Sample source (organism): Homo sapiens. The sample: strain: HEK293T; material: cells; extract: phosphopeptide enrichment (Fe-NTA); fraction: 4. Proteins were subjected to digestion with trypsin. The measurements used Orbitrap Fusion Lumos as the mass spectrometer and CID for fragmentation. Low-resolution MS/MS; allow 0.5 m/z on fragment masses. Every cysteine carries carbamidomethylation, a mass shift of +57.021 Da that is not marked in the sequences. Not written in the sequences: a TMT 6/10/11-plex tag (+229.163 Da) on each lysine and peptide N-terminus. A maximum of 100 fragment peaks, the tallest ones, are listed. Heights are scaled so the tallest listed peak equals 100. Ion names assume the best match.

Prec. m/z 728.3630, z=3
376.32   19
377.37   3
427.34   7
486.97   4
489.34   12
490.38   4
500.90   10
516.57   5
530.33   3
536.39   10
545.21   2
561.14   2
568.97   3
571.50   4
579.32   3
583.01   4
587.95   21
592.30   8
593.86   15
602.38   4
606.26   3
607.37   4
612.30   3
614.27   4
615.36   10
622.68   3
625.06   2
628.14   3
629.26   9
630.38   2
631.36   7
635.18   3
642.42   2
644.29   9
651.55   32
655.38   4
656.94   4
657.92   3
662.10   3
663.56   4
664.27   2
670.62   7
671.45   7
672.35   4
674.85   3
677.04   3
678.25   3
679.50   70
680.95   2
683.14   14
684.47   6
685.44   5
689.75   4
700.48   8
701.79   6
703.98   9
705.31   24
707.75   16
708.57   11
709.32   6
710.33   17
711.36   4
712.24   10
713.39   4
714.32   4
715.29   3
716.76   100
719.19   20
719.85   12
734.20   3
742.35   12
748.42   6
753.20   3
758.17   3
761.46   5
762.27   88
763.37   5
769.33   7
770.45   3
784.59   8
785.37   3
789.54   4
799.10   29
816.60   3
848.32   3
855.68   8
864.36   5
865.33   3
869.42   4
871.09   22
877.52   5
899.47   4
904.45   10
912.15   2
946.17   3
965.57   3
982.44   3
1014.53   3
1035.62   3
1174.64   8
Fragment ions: 376.32 (y1 +K); 489.34 (y2 +L); 602.38 (y3 +L); 500.90 (b6^2); 536.39 (b7^2 +A); 593.86 (b8^2 +D); 651.55 (b9^2 +D); 707.75 (b10^2 +I); 671.45 (y4-H3PO4); 784.59 (y5-H3PO4); 742.35 (b11-H3PO4^2); 799.10 (b12-H3PO4^2); 710.33 (a4); 904.45 (b13^2 or y13-H2O^2); 377.37 (y1 13C); 490.38 (y2 13C); 672.35 (y4-H3PO4 13C)
Peptide: QQHDDFADDIS(+79.97)LLK
Probability correct: 0.99
Formula: C87[13C]8H150N21[15N]2O33P; Calculated mass: 2182.0713 Da; Mass error: -1.9 ppm; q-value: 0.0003; Protein match: Beta-secretase 1 (BACE1, P56817); Location: 488-501; Observed mass: 2182.067 Da